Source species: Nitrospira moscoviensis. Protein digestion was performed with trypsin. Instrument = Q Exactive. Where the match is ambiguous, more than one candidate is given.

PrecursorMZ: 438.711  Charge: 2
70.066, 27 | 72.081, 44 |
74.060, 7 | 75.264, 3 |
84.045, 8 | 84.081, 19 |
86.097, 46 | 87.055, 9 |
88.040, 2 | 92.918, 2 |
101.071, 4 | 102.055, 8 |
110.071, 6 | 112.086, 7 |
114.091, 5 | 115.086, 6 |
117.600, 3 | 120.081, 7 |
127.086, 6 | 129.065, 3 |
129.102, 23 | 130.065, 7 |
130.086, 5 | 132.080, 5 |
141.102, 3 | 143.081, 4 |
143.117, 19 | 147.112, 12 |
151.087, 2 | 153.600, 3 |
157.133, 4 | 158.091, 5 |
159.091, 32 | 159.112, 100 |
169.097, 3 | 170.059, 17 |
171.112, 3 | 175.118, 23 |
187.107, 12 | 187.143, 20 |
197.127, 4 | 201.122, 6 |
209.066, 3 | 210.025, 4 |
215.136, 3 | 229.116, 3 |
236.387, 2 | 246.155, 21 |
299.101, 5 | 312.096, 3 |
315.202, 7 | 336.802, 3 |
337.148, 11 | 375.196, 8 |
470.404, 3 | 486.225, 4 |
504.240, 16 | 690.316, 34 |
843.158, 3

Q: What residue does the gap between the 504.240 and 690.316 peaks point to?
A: Peak-to-peak difference 186.076; matches tryptophan (W), residue mass 186.079.

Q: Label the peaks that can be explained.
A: 175.12 = y1, 246.16 = y2, 375.20 = y3, 504.24 = y4, 690.32 = y5, 187.11 = b2, 158.09 = y1-NH3, 486.23 = y4-H2O, 337.15 = y5-NH3^2, 169.10 = b2-H2O, 159.11 = a2, 72.08 = V immonium, 84.05 = E-H2O immonium, 102.06 = E immonium, 112.09 = R-NH3 immonium, 159.09 = W immonium

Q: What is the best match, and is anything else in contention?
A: SVWEEAR 0.99